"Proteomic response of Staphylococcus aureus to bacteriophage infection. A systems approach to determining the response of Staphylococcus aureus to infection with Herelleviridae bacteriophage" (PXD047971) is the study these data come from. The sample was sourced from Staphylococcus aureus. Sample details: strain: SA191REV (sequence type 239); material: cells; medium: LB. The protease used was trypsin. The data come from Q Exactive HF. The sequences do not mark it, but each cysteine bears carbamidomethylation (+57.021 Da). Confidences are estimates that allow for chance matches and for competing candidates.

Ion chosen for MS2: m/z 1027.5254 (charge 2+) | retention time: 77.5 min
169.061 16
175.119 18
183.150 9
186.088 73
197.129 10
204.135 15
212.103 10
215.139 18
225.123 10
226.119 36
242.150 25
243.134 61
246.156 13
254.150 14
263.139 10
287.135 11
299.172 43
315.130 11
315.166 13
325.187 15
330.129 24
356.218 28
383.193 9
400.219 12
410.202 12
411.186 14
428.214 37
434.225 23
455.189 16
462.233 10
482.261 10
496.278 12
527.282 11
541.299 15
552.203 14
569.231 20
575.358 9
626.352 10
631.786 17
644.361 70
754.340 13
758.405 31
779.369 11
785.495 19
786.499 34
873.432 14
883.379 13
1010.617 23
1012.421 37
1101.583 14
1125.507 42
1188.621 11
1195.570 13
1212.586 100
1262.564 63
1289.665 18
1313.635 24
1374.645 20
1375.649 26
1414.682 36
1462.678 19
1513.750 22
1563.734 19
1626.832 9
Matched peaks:
* 1212.586 = y11
* 186.088 = b2
* 644.361 = y6
* 243.134 = internal-LE
* 299.172 = b3
* 428.214 = b4
* 1414.682 = y13
* 758.405 = y7
* 356.218 = internal-LEI
* 242.150 = internal-QL
* 1313.635 = y12
* 434.225 = y4
* 1513.750 = y14
* 569.231 = internal-PNQDN
* 215.139 = internal-LT
* 169.061 = b2-NH3
* 455.189 = internal-PNQD
* 541.299 = b5
* 204.135 = y2
* 325.187 = internal-NPL
* 873.432 = y8
* 411.186 = b4-NH3
* 315.166 = y3-H2O
* 1195.570 = y11-NH3
* 410.202 = b4-H2O
* 400.219 = a4
* 197.129 = internal-LT-H2O
* 212.103 = internal-PN
* 225.123 = internal-LE-H2O
* 626.352 = y6-H2O
* 1626.832 = y15
First choice: GQLEIVTTPNQDNPLTEGK
Assignment confidence: moderate
Other candidates: GQLEIVTTPNQDNPITEGK (very low)
The sequence fits with Ile and with Leu.
Measured neutral mass: 2053.036 Da